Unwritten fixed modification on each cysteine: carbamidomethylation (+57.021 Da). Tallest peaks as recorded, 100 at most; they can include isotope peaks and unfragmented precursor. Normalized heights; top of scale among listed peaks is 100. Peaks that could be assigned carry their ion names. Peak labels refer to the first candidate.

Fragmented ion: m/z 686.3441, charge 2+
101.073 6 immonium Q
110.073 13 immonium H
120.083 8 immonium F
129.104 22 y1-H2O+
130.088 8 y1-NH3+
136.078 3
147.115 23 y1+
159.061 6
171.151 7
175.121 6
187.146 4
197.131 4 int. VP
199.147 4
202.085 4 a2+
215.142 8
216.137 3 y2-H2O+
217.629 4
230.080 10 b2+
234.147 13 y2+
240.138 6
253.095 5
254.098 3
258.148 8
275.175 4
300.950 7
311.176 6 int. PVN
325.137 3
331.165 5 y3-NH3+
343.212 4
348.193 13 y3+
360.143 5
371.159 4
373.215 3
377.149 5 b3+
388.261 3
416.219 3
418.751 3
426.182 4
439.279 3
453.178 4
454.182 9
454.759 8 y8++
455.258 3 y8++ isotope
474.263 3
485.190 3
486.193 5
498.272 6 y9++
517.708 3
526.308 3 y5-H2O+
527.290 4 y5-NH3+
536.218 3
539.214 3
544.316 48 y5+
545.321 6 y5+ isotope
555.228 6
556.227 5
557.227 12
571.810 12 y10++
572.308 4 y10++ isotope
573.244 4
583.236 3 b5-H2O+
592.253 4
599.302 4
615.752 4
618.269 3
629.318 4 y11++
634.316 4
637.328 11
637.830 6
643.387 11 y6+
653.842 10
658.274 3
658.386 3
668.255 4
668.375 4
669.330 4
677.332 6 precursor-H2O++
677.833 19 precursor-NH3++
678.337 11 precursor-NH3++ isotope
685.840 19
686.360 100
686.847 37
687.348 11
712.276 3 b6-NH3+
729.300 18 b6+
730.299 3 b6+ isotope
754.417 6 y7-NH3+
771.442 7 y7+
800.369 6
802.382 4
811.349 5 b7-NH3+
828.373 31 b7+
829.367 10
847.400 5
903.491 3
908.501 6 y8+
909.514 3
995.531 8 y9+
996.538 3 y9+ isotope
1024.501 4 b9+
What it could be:
1) NDFSHQVPVNSK	secure, 99%
Modifications: none
Chemical formula: C59H90N18O20
Monoisotopic mass: 1370.6579 Da
Matched intensity: 47%
Bond coverage: 10 of 11
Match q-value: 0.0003
Observed mass: 1370.674 Da

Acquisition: Sample details: material: bacterial cells; medium: meat simulation medium; time: exponential growth phase. The sample was digested using trypsin. Instrument used: Q Exactive HF-X. Fragmentation used: HCD.